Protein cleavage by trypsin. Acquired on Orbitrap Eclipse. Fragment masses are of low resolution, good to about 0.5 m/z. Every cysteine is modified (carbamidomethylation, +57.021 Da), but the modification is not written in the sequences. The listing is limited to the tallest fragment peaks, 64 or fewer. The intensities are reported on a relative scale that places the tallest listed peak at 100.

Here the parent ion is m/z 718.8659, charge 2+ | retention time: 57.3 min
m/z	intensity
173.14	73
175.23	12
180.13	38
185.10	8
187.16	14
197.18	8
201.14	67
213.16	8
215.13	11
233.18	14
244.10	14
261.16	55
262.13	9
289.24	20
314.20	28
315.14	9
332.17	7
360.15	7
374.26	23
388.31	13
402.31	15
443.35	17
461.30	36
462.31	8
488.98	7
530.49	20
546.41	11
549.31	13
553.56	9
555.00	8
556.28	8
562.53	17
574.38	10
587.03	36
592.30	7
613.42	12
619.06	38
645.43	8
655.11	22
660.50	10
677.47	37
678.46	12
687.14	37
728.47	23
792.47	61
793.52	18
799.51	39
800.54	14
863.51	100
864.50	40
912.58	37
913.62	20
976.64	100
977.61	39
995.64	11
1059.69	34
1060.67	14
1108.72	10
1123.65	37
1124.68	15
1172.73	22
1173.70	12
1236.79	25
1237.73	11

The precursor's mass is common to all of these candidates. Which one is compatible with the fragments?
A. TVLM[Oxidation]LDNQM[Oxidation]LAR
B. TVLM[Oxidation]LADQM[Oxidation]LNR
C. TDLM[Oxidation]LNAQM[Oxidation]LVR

Pick B, TVLM[Oxidation]LADQM[Oxidation]LNR. A count of matched b and y ions gives 13 for A, 18 for B and 1 for C.

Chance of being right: 99%
Interpreted peaks:
mz,ion
863.51,y7
976.64,y8
173.14,a2
201.14,b2
792.47,y6
864.50,y7 isotope
977.61,y8 isotope
619.06,y10²⁺
677.47,y5
1123.65,y9
461.30,b4
314.20,b3
1236.79,y10
289.24,y2
793.52,y6 isotope
562.53,y9²⁺
443.35,b4-H2O
402.31,y3
1124.68,y9 isotope
549.31,y4
175.23,y1
678.46,y5 isotope
546.41,a5
1237.73,y10 isotope
574.38,b5
645.43,b6
462.31,b4 isotope
556.28,b5-H2O
488.98,y8²⁺